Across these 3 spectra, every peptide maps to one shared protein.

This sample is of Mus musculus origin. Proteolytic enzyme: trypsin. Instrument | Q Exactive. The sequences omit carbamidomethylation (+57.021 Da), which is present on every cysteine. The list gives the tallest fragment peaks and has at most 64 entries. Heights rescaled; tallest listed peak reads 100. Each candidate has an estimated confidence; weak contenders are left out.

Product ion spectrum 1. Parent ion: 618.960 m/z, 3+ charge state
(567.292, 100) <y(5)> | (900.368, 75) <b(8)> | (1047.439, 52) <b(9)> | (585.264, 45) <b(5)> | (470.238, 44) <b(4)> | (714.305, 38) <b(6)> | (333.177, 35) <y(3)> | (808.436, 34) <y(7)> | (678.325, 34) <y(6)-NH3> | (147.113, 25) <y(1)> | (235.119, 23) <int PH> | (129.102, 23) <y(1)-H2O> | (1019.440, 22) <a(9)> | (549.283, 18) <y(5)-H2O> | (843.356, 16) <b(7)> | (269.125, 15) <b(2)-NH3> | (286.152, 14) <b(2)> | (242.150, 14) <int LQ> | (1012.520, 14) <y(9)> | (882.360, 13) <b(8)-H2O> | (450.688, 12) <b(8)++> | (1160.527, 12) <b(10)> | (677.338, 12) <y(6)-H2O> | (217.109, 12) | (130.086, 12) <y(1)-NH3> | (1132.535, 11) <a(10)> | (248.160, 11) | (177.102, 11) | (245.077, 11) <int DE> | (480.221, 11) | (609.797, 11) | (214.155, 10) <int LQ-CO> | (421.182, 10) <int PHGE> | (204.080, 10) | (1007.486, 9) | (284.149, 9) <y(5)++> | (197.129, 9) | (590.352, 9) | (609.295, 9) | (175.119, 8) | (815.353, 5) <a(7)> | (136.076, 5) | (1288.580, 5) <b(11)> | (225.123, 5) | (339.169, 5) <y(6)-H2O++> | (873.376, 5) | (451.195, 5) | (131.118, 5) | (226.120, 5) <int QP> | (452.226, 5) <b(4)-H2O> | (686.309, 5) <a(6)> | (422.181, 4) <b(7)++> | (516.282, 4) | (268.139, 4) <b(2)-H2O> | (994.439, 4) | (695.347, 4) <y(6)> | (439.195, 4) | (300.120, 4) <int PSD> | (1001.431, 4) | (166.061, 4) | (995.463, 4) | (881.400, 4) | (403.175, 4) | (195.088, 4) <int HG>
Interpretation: ERPSDEEGFLQPHGEK
Reliability: confident
Alternative assignments: nothing close

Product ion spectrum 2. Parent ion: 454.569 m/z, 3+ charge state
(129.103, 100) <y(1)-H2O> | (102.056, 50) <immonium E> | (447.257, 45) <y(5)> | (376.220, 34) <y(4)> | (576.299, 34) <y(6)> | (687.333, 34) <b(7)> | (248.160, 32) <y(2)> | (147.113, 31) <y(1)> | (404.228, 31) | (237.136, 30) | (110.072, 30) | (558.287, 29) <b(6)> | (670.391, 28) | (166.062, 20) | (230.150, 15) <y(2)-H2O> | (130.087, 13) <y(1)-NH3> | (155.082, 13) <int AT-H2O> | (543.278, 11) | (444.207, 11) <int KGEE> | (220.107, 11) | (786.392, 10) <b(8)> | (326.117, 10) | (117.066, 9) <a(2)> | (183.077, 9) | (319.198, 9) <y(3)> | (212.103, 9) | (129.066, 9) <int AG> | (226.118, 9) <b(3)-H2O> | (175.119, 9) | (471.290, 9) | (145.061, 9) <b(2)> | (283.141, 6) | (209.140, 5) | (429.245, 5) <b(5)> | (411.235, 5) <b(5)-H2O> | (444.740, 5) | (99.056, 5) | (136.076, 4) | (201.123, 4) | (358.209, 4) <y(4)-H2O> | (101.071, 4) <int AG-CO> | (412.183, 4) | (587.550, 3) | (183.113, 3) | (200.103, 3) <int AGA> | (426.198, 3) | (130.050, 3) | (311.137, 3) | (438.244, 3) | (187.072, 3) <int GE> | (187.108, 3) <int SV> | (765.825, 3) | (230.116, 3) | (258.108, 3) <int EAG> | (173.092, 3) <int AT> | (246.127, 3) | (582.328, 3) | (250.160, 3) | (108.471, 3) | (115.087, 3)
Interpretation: GSVKGEEVEAGATK
Reliability: confident
Alternative assignments: nothing close

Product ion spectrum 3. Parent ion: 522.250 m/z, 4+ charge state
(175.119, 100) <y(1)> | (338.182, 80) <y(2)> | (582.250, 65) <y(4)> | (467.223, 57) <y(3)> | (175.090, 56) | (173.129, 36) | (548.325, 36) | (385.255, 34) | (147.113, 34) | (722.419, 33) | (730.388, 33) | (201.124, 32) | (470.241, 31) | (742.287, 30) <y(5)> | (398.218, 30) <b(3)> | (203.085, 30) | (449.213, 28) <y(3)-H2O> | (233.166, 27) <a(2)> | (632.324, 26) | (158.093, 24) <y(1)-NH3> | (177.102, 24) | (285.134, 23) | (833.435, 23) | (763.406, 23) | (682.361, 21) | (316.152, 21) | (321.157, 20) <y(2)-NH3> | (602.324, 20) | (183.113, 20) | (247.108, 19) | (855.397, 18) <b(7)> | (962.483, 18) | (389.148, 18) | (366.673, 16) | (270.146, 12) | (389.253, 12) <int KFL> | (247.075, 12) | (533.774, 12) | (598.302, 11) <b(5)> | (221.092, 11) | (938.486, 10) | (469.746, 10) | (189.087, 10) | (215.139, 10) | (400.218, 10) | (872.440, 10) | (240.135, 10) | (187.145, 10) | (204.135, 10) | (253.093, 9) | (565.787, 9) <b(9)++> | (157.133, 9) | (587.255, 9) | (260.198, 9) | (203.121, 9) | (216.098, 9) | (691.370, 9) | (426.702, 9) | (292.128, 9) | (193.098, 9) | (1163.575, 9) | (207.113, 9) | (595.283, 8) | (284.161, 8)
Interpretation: LFHAEQEKFLTCDEYR
Reliability: confident
Alternative assignments: nothing close

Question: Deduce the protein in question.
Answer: Inositol 1,4,5-trisphosphate-gated calcium channel ITPR3 (Itpr3, P70227).